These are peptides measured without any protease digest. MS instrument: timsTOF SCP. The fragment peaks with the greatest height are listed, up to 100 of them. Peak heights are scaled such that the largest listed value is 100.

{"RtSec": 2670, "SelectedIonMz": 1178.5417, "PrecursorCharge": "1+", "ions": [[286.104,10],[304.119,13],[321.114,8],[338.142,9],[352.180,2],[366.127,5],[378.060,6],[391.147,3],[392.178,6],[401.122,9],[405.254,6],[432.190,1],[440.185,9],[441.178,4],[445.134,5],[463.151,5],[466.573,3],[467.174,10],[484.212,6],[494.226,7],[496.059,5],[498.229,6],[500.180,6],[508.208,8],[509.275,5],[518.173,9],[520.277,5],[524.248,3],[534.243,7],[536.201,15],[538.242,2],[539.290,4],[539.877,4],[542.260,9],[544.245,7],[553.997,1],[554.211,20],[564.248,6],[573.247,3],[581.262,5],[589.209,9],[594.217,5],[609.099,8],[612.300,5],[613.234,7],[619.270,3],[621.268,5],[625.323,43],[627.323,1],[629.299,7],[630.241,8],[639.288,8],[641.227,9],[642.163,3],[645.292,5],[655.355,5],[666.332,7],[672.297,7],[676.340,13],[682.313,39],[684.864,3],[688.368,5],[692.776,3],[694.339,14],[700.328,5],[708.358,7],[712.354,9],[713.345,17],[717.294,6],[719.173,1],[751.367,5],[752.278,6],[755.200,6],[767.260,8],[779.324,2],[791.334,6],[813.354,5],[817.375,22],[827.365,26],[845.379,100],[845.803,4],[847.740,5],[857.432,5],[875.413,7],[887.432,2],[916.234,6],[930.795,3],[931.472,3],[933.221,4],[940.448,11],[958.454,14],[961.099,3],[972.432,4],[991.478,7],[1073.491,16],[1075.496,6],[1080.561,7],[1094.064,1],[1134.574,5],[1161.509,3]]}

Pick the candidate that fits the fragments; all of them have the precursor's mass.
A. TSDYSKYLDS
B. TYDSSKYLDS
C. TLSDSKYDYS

The answer is A.

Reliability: 99%
Fragment annotation:
- 625.32: y5
- 712.35: y6
- 875.41: y7
- 304.12: b3
- 467.17: b4
- 554.21: b5
- 682.31: b6
- 845.38: b7
- 958.45: b8
- 1073.49: b9
- 694.34: y6-H2O
- 857.43: y7-H2O
- 972.43: y8-H2O
- 536.20: b5-H2O
- 827.37: b7-H2O
- 940.45: b8-H2O
- 817.38: a7
- 1161.51: parent-NH3
- 366.13: int. SDY
- 392.18: int. YLD
- 405.25: int. KYL
- 494.23: int. DYSK
- 520.28: int. KYLD
- 542.26: int. YSKY